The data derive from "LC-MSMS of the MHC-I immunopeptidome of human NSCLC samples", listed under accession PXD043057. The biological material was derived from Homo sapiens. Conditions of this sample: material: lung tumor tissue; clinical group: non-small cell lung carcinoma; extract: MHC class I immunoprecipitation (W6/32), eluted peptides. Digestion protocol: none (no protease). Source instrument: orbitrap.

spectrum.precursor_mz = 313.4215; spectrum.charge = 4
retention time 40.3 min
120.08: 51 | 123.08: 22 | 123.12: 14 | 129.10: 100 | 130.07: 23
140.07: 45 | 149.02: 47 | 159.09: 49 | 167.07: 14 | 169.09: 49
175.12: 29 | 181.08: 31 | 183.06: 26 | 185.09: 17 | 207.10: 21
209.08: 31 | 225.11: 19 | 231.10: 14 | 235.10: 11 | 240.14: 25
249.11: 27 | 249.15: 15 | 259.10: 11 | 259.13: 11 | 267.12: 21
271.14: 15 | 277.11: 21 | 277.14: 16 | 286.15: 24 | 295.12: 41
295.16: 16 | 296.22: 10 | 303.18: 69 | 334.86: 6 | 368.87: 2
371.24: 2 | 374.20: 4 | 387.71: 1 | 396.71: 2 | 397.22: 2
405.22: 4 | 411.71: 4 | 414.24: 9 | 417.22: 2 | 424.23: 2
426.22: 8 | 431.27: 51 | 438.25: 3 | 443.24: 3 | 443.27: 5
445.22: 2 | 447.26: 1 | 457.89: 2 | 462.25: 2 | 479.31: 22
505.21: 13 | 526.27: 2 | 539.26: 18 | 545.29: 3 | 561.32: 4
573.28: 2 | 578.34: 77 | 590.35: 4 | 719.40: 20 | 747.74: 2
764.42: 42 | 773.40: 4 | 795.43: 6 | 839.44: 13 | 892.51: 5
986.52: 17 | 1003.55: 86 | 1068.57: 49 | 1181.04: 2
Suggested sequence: ETQKWFKQR (prob. 0.99)
Chemical formula: C57H87N17O15 | Calculated mass: 1249.6568 Da | Order not shown by the fragments: T2-Q3
Ions assigned: [(175.12, "y1"), (303.18, "y2"), (431.27, "y3"), (578.34, "y4"), (764.42, "y5"), (892.51, "y6"), (561.32, "y8++"), (286.15, "y2-NH3"), (414.24, "y3-NH3"), (374.20, "y5-NH3++"), (438.25, "y6-NH3++"), (1003.55, "y7-NH3"), (443.24, "int QKW"), (462.25, "int KWF"), (590.35, "int KWFK"), (120.08, "imm F"), (159.09, "imm W")]